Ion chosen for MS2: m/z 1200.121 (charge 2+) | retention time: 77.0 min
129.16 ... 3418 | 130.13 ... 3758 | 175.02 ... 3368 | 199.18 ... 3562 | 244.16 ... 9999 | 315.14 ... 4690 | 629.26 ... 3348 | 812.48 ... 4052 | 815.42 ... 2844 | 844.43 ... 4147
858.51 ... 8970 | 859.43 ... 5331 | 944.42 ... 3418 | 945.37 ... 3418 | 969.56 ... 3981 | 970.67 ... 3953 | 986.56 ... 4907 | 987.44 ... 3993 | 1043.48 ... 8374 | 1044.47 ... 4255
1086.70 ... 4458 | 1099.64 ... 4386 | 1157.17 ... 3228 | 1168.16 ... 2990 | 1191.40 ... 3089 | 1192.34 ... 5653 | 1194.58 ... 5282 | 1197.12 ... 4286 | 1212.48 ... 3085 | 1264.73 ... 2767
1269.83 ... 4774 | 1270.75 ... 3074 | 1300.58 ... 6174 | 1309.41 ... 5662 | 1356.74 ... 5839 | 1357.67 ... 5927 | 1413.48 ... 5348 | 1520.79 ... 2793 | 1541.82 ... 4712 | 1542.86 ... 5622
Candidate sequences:
1. KEEIEGEEVSGLIQPAEVFAPK (0.99)
Modifications: none; Formula: C107H171N25O37; Calculated monoisotopic mass: 2398.2268 Da; Cleavages seen: 10 of 21; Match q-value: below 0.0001; Observed mass: 2398.227 Da; Residues the ladder does not order: K1-E5, G6-E7, G11-L12, P15-F19, P21-K22
Annotation:
| m/z | ion |
|---|---|
| 129.16 | y1-H2O |
| 244.16 | y2 |
| 315.14 | y3 |
| 629.26 | b5 |
| 815.42 | b7 |
| 858.51 | y8 |
| 859.43 | y8 isotope |
| 944.42 | b8 |
| 986.56 | y9 |
| 1043.48 | b9 |
| 1044.47 | b9 isotope |
| 1099.64 | y10 |
| 1191.40 | prec-H2O++ |
| 1269.83 | y12 |
| 1270.75 | y12 isotope |
| 1300.58 | b12 |
| 1356.74 | y13 |
| 1357.67 | y13 isotope |
| 1541.82 | b14 |
| 1542.86 | b14 isotope |

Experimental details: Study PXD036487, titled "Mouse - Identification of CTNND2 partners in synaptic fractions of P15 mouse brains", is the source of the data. The specimen is from Mus musculus. Cleaved with trypsin. The spectra come from Orbitrap Fusion, and fragmentation was by HCD. Fragment tolerance: 0.5 m/z.